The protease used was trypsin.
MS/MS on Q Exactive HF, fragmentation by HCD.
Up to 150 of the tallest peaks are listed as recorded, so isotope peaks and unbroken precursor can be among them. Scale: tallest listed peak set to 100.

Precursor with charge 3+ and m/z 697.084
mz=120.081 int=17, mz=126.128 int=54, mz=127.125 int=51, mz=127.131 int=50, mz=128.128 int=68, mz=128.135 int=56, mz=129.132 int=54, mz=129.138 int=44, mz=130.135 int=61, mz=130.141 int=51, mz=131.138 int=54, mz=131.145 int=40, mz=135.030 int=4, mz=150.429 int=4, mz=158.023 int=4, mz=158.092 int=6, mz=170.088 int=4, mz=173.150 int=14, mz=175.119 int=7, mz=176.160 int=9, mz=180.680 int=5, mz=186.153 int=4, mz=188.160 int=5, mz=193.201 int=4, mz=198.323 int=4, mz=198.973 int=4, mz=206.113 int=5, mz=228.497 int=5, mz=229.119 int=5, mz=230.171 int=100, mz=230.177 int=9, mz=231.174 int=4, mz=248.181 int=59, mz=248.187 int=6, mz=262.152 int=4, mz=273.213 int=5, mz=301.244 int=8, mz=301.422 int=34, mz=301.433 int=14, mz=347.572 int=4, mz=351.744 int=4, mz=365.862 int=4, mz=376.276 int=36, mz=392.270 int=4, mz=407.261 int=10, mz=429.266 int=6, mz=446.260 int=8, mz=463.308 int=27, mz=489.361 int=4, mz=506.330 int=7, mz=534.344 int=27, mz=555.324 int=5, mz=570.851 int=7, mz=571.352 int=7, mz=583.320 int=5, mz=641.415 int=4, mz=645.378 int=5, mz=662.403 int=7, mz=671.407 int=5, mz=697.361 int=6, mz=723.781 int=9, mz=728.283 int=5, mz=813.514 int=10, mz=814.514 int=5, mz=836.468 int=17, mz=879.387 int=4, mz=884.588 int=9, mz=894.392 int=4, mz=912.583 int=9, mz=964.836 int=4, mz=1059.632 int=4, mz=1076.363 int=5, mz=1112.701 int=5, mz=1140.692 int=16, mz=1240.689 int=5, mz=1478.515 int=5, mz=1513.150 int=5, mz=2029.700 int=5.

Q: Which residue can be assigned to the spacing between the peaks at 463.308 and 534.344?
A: Here the gap is 71.036, a match for alanine (A) with its residue mass of 71.037.

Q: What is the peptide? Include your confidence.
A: (tmt)-RLVSQVVELSSQASK(tmt) (prob. 0.99)

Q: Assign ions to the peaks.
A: 126.128 = reporter | 127.125 = reporter | 127.131 = reporter | 128.128 = reporter | 128.135 = reporter | 129.132 = reporter | 129.138 = reporter | 130.135 = reporter | 130.141 = reporter | 131.138 = reporter | 131.145 = reporter | 230.171 = cleaved tag | 231.174 = cleaved tag isotope | 376.276 = y1 | 407.261 = b5²⁺ | 463.308 = y2 | 506.330 = b7²⁺ | 534.344 = y3 | 570.851 = b8²⁺ | 571.352 = b8²⁺ isotope | 645.378 = y4-NH3 | 662.403 = y4 | 813.514 = b5 | 814.514 = b5 isotope | 836.468 = y6 | 884.588 = a6 | 912.583 = b6 | 1112.701 = a8 | 1140.692 = b8

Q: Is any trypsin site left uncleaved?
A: 1, after R1.

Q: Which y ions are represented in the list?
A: y1, y2, y3, y4 and y6.

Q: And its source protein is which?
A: HAUS augmin-like complex subunit 8 (Haus8, Q99L00), residues 324 to 338.